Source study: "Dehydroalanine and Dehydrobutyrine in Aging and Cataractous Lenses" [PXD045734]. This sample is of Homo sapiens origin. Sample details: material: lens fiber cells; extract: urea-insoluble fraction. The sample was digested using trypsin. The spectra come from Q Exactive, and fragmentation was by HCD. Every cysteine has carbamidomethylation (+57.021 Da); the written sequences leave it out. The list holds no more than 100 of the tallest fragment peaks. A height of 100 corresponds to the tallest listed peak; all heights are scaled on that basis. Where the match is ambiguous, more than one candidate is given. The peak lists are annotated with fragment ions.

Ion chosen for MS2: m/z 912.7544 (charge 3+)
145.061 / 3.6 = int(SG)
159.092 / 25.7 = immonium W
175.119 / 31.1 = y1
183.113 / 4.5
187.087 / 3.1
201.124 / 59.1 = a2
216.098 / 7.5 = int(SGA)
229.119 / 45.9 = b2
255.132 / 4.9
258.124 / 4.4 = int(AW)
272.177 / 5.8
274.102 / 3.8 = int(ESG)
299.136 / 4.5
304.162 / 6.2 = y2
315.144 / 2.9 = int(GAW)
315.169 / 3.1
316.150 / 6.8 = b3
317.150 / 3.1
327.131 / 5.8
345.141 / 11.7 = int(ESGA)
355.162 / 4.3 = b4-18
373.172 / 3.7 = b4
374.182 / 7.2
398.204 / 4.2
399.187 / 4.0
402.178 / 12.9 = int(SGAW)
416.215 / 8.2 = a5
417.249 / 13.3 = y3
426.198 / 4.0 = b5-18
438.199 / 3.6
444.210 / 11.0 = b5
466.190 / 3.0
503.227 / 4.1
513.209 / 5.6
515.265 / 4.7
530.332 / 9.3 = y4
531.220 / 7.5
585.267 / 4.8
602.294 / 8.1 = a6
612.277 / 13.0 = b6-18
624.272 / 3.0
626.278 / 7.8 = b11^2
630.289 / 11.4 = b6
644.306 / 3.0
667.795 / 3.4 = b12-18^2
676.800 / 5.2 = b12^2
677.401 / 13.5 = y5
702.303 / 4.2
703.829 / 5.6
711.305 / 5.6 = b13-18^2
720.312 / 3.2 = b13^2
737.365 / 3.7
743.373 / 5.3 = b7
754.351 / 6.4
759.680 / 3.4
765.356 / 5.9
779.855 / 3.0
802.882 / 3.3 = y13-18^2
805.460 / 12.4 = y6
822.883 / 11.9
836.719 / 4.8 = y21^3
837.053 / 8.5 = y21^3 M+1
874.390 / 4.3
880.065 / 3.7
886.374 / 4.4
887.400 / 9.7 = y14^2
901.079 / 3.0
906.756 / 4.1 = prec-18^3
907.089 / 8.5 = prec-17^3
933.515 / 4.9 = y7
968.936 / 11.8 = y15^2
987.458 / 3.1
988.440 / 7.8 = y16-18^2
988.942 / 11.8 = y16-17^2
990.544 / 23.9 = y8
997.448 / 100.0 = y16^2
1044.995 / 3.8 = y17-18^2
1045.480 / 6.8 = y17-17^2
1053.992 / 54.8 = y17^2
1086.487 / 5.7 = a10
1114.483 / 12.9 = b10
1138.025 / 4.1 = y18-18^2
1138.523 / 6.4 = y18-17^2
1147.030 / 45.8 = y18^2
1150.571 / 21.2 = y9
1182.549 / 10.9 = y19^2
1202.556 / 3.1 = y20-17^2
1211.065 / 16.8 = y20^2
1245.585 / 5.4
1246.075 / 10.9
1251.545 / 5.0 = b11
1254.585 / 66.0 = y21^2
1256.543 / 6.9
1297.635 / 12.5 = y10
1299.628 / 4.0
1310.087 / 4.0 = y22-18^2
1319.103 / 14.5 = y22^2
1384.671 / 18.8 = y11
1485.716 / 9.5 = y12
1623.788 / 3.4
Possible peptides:
#1 VESGAWIGYEHTSFCGQQFILER and a sodium ion in place of a proton (+21.982 Da), position not fixed by the fragments (90%)
Protein match: Beta-crystallin A3 (CRYBA1, P05813)
Organism: Homo sapiens